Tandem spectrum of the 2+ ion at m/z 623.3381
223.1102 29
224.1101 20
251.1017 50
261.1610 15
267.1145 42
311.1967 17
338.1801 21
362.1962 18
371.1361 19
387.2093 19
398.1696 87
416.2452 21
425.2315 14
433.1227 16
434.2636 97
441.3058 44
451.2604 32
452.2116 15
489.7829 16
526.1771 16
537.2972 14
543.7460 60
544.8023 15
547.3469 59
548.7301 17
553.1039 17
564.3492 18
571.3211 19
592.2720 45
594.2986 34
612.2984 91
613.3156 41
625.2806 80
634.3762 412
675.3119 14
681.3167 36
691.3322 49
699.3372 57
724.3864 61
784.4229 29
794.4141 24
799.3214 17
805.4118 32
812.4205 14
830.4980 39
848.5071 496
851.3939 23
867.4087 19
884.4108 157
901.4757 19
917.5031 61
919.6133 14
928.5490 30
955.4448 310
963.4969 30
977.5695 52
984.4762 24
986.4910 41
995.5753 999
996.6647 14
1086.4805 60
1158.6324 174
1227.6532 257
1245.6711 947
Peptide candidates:
1) SYFK(+86.04)SISVTK	0.90
Mods: hydroxyisobutyrylation on K4 | Intensity explained: 67% | Cleavages seen: 6 of 9 | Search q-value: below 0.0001 | Organism: Mus musculus | Neutral mass: 1244.662 Da | Residues the ladder does not order: S7-K10
Interpreted peaks: 223.1102 is a2; 251.1017 is b2; 398.1696 is b3; 416.2452 is y4-H2O; 434.2636 is y4; 489.7829 is y8-NH3^2; 547.3469 is y5; 571.3211 is y9-NH3^2; 594.2986 is b4-H2O; 612.2984 is b4; 634.3762 is y6; 681.3167 is b5-H2O; 699.3372 is b5; 784.4229 is a6; 794.4141 is b6-H2O; 812.4205 is b6; 830.4980 is y7-H2O; 848.5071 is y7; 977.5695 is y8-H2O; 995.5753 is y8; 1158.6324 is y9; 1245.6711 is precursor

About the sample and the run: organism=Mus musculus. The sample: material: kidney. For digestion, trypsin was used. Source instrument: timsTOF Pro. The peak lists were processed by MaxQuant, which moves fragments of known charge to their 1+ m/z.